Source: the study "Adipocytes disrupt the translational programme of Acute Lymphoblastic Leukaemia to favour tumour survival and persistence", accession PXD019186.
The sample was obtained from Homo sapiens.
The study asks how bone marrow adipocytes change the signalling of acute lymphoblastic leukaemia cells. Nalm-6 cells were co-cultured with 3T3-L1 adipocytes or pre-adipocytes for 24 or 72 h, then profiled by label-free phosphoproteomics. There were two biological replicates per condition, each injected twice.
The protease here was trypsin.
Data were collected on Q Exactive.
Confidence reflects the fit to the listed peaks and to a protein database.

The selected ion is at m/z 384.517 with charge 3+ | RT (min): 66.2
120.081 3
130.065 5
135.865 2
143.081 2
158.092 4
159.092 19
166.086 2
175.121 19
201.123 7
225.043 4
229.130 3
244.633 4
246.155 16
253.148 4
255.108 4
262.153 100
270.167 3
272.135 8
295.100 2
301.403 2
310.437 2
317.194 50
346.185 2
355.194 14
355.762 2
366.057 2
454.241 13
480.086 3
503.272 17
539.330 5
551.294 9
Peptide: DRLS[+79.9663]PWAAR (prob. 99%)
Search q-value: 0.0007
From protein: Centrosomal protein of 128 kDa (CEP128, Q6ZU80)
Peak assignments:
120.081 3 ?
130.065 5 ?
135.865 2 ?
143.081 2 internal-AA
158.092 4 y1-NH3
159.092 19 W immonium
166.086 2 ?
175.121 19 y1
201.123 7 ?
225.043 4 ?
229.130 3 y2-NH3
244.633 4 ?
246.155 16 y2
253.148 4 ?
255.108 4 b2-NH3
262.153 100 ?
270.167 3 ?
272.135 8 b2
295.100 2 ?
301.403 2 ?
310.437 2 ?
317.194 50 y3
346.185 2 ?
355.194 14 ?
355.762 2 ?
366.057 2 ?
454.241 13 b4-H3PO4
480.086 3 ?
503.272 17 y4
539.330 5 ?
551.294 9 b5-H3PO4